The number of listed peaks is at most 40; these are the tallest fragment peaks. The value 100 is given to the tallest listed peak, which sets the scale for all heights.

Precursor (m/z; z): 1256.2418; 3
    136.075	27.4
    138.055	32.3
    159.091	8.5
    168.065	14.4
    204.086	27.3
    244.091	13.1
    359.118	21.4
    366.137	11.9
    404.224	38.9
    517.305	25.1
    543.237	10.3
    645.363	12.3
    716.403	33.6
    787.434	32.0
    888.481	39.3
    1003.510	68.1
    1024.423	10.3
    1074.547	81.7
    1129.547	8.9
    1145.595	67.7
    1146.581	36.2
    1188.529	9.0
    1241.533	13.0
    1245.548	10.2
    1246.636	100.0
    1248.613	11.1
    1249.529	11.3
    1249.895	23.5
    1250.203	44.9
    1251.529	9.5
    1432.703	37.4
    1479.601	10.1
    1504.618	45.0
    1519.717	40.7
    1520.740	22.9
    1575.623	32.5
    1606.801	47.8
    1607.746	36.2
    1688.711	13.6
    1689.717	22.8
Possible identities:
- GYDQDAYDGKDYIALNEDLSSWTAADTAAQITQR selected as M+1 - moderate, 65%
- GYDQDAYDGKDYIALN(deam)EDLSSWTAADTAAQITQR - very weak, 25%
Either deamidation, or the instrument picked a heavier isotope.
Precursor neutral mass: 3765.704 Da (M+1 peak)
Ions assigned for the first candidate: 404.224 y3, 517.305 y4, 645.363 y5, 716.403 y6, 787.434 y7, 888.481 y8, 1003.510 y9, 1074.547 y10, 1145.595 y11, 1246.636 y12, 1432.703 y13, 1519.717 y14, 1606.801 y15, 1504.618 b13, 1575.623 b14, 1688.711 b15, 1251.529 b22-18^2+, 1249.895 precursor-18^3+, 1250.203 precursor-17^3+, 244.091 internal DQ, 359.118 internal DQD, 136.075 Imm-Y, 159.091 Imm-W, 1689.717 b15 M+1

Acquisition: Species sampled: Homo sapiens. The sample: fraction: 05. Method used for fragmentation: HCD.